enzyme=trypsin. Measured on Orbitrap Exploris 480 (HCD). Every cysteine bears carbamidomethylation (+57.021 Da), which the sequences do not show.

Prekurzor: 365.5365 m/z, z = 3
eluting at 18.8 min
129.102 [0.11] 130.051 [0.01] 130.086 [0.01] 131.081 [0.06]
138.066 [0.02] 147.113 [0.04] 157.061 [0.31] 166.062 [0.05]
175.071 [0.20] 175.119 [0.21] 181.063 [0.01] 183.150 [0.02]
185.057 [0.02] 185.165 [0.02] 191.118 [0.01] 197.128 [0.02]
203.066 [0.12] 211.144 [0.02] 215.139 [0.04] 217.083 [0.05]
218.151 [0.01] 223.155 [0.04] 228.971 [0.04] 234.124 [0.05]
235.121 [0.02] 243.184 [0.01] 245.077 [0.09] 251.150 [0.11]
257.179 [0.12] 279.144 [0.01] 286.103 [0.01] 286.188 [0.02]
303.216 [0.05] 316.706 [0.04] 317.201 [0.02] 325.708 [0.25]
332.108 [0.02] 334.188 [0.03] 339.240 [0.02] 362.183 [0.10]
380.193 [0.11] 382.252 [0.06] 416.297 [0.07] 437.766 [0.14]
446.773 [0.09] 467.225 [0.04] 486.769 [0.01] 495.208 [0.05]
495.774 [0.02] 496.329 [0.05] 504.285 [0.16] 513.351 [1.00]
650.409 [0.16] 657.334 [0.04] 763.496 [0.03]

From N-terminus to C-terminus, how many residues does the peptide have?
A total of 9 residues.

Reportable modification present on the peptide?
The answer is no.

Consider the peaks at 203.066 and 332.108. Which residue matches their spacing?
Gap: 129.042 | Match: glutamate (E) | Residue mass: 129.043

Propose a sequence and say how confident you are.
{"SDELHPLKR": "99%"}

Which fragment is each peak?
a2: 175.071
y1: 175.119
PL-CO internal: 183.150
b2-H2O: 185.057
b2: 203.066
PL internal: 211.144
DE-CO internal: 217.083
LH-CO internal: 223.155
HP internal: 235.121
DE internal: 245.077
LH internal: 251.150
y4²⁺: 257.179
y2-NH3: 286.188
y2: 303.216
y5²⁺: 325.708
b3: 332.108
PLK internal: 339.240
ELH-H2O internal: 362.183
ELH internal: 380.193
y6²⁺: 382.252
y3: 416.297
y7-H2O²⁺: 437.766
y7²⁺: 446.773
y8-NH3²⁺: 495.774
y4-NH3: 496.329
y8²⁺: 504.285
y4: 513.351
y5: 650.409
y6: 763.496

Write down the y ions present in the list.
y1, y2, y3, y4, y5, y6, y7 and y8.